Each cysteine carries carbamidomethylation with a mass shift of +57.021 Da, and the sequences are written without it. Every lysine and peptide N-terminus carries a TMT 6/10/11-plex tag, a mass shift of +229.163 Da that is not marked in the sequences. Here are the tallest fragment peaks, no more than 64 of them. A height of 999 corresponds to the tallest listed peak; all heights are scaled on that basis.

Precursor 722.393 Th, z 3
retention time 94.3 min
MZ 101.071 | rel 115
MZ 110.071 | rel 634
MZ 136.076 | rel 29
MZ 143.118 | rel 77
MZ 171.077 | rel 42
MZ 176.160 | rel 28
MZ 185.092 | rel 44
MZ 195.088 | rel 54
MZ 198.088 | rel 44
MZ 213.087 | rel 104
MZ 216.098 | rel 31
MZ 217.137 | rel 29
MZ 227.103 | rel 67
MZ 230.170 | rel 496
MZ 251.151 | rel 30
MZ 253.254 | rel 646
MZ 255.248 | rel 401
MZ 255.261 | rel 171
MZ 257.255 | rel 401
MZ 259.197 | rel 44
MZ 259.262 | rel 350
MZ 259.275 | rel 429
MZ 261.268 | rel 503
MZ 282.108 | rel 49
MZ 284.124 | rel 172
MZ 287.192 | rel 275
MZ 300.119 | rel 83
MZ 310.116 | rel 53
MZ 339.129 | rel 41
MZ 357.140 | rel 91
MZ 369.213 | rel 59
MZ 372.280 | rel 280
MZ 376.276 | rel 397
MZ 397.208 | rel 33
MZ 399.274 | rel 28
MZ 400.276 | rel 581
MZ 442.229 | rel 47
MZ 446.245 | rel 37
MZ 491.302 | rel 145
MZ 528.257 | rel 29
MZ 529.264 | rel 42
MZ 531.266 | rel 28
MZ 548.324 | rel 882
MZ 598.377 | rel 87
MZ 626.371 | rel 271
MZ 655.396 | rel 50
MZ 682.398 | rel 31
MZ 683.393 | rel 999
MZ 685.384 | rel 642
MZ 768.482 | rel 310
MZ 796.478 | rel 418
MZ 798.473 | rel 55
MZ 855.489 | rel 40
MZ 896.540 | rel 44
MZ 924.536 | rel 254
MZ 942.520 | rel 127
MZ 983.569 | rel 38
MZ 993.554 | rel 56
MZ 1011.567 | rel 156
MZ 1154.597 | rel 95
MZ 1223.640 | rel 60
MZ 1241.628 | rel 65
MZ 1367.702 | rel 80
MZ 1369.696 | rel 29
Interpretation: GLPEGIQSPDSGIHGDK (99%)
Theoretical neutral mass: 2164.1530 Da
Bond coverage: 14 of 16
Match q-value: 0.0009
From protein: Uncharacterized protein (MGAL_10B060904, A0A8B6ECQ5)
Organism: Mytilus galloprovincialis
Measured neutral mass: 2164.157 Da
Stretches of unproven order: P3-E4, P9-D10
Peak identities:
* 683.393 = b5
* 548.324 = y3
* 685.384 = y4
* 110.071 = imm H
* 400.276 = b2
* 230.170 = tag ion
* 796.478 = b6
* 376.276 = y1
* 768.482 = a6
* 372.280 = a2
* 287.192 = b1
* 626.371 = b4
* 924.536 = b7
* 284.124 = int. PEG
* 1011.567 = b8
* 491.302 = y2
* 942.520 = y7
* 101.071 = imm Q
* 213.087 = int. PD
* 1154.597 = y9
* 357.140 = int. PDSG
* 598.377 = a4
* 300.119 = int. SPD
* 1367.702 = b12
* 227.103 = int. PE
* 1241.628 = y10
* 1223.640 = b10
* 993.554 = b8-18
* 798.473 = y5
* 195.088 = int. HG
* 310.116 = int. HGD
* 655.396 = a5
* 282.108 = int. SPD-18
* 896.540 = a7
* 185.092 = int. SP
* 198.088 = int. QS-18
* 259.197 = a1
* 855.489 = y6
* 983.569 = a8
* 397.208 = int. LPEG
* 216.098 = int. QS
* 251.151 = int. IH
* 1369.696 = y11

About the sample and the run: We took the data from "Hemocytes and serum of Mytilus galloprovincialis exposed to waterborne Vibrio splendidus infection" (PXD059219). The sample originates from Mytilus galloprovincialis. Sample conditions: run type: fraction series; material: hemocytes; tmt mix: 5 control and 5 Vibrio splendidus infected pools; fraction: high pH fraction 4. Proteolysis was carried out with trypsin. Measured on LTQ Orbitrap Elite.